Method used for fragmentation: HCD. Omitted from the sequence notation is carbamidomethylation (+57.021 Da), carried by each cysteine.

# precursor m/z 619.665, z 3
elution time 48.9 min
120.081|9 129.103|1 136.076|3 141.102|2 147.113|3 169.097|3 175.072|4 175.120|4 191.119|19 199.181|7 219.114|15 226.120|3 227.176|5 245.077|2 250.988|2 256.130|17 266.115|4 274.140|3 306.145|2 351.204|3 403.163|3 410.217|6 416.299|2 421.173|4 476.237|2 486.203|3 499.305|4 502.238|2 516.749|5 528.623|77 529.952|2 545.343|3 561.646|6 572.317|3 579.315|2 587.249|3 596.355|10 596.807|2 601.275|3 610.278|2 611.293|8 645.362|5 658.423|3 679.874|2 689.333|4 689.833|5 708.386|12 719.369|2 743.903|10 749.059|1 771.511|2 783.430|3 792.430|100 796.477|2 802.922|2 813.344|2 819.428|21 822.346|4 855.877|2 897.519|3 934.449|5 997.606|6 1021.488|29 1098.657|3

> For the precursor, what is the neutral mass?
It is 1855.973 Da, since (m/z − 1.00728) × 3 gives that value.

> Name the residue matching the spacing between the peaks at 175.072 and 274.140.
The peaks are 99.068 apart, matching valine (V) with residue mass 99.068.

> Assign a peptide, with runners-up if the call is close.
SSVPAGMETPELIELRK (prob. 0.99)

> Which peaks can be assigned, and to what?
mz,ion
147.113,y1
416.299,y3
545.343,y4
658.423,y5
771.511,y6
997.606,y8
499.305,y8^2
1098.657,y9
679.874,y11^2
708.386,y12^2
743.903,y13^2
792.430,y14^2
528.623,y14^3
561.646,y15^3
175.072,b2
274.140,b3
129.103,y1-H2O
783.430,y14-H2O^2
256.130,b3-H2O
226.120,int(PAG)
486.203,int(PAGME)
587.249,int(PAGMET)